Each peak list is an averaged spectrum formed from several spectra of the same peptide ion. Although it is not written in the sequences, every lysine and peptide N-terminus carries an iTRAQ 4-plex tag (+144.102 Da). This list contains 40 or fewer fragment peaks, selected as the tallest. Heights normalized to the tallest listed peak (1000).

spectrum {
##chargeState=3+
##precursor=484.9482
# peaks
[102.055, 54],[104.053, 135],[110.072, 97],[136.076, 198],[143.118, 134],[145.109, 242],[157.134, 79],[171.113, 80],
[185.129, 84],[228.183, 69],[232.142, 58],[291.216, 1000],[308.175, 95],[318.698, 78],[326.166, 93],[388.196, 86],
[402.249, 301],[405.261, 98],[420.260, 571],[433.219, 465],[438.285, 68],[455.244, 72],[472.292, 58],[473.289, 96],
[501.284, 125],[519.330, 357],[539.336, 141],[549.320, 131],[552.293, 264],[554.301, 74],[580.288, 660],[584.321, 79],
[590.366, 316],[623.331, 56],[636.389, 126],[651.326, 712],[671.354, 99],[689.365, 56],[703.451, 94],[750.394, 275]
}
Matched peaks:
immonium E: 102.055
internal-AV-CO: 143.118
whole tag: 145.109
internal-LA-CO: 157.134
internal-AV: 171.113
internal-LA: 185.129
b1: 232.142
y1: 291.216
y2-H2O: 402.249
y2: 420.260
b3: 433.219
y3: 519.330
a4: 552.293
b4: 580.288
y4: 590.366
a5: 623.331
b5: 651.326
y5: 703.451
b6: 750.394
First choice: SSNFAVLAVEK [99%]
Mods: only the fixed ones | Order not fixed by the main ion series: S2-N3

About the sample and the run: Sample: Plasmodium falciparum. The spectra were recorded with HCD fragmentation.